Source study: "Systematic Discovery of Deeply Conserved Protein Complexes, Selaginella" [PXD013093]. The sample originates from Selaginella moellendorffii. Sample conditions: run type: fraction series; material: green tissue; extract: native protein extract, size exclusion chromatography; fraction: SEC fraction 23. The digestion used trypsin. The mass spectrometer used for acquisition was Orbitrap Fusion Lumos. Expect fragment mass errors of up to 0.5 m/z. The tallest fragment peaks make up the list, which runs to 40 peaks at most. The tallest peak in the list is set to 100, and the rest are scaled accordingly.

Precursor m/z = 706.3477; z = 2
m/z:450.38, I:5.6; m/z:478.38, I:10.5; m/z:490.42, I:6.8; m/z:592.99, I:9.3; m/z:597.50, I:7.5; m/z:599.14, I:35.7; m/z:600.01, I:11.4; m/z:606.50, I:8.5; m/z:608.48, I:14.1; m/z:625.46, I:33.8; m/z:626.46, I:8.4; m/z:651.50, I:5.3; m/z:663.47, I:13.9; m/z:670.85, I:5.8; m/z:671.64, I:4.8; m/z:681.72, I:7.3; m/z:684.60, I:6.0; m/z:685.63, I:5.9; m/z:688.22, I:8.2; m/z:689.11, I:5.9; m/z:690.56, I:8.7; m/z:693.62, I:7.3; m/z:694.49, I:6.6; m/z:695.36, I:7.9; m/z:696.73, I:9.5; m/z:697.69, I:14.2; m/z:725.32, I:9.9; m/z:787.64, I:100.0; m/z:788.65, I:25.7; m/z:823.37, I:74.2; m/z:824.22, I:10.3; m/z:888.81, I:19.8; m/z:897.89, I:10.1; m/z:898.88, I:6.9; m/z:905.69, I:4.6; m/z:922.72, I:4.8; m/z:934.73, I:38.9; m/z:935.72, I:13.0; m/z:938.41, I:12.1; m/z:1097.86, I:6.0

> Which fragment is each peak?
y4 at 490.42, y6 +SL at 690.56, y7 +P at 787.64, y8 +F at 934.73, y9 +Y at 1097.86, y10(2+) +N at 606.50, b4 at 478.38, b5 +F at 625.46, b8 +PSL at 922.72, b5-17 at 608.48, b8-17 at 905.69, a4 at 450.38, p-18(2+) at 697.69, b5 isotope at 626.46, y7 isotope at 788.65, y8 isotope at 935.72

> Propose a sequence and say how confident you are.
AENYFPSLSLDR [very strong, 99%]

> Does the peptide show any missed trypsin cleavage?
Zero missed sites.

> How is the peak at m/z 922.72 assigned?
The peak at m/z 922.72 belongs to b8, i.e. the first 8 residues (AENYFPSL), charge 1+.